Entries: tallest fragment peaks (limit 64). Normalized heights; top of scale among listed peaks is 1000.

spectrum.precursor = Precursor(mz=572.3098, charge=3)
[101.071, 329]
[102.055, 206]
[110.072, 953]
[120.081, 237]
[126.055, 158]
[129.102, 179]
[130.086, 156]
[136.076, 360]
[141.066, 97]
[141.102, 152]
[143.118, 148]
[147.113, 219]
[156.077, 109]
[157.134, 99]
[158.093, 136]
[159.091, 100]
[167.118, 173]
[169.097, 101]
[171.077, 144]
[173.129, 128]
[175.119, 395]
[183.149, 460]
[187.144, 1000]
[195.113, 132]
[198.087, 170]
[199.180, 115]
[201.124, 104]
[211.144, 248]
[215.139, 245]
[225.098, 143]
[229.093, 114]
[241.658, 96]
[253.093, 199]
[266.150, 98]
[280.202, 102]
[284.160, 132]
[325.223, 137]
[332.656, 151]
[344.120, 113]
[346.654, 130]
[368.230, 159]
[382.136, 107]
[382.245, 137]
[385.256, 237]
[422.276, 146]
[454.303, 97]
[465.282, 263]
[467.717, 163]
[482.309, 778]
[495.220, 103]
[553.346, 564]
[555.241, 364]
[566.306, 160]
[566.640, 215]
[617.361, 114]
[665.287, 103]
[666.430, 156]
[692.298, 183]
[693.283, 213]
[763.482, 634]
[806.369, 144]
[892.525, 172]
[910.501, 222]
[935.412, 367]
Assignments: y1 at 175.119, y3 at 385.256, y4 at 482.309, y4++ at 241.658, y5 at 553.346, y6 at 666.430, y7 at 763.482, y7++ at 382.245, y8 at 892.525, y1-NH3 at 158.093, y3-NH3 at 368.230, y4-NH3 at 465.282, b2-H2O at 198.087, b5-H2O at 555.241, b6-H2O at 692.298, b6-NH3 at 693.283, b6-H2O++ at 346.654, b7-NH3 at 806.369, b8-NH3 at 935.412, b8-H2O++ at 467.717, a1 at 101.071, precursor-H2O+++ at 566.306, int. AP-CO at 141.102, int. PP-CO at 167.118, int. AP at 169.097, int. SL-CO at 173.129, int. PI-CO at 183.149, int. PP at 195.113, int. SL at 201.124, int. PI at 211.144, int. DH-CO at 225.098, int. DH at 253.093, int. APP at 266.150, int. EDH at 382.136, int. LEDH at 495.220, immonium E at 102.055, immonium H at 110.072, precursor-H2O+++ isotope at 566.640
Leading candidate: QSLEDHIEPIAPPLR
How sure: 99%
Could also be: -
Chemical formula: C76H123N21O24
Calculated mass: 1713.9050 Da
Mass error: +1.5 ppm
Bond coverage: 7 of 14
Protein: BMA-DCAP-1 (Bma-dcap-1, A0A0K0JPX4)
Position in protein: 85-99
Species: Brugia malayi
Precursor neutral mass: 1713.908 Da

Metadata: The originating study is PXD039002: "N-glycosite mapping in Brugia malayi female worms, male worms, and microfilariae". The specimen is from Brugia malayi. The proteins had been digested by trypsin. MS2 spectra: HCD, acquired on Q Exactive.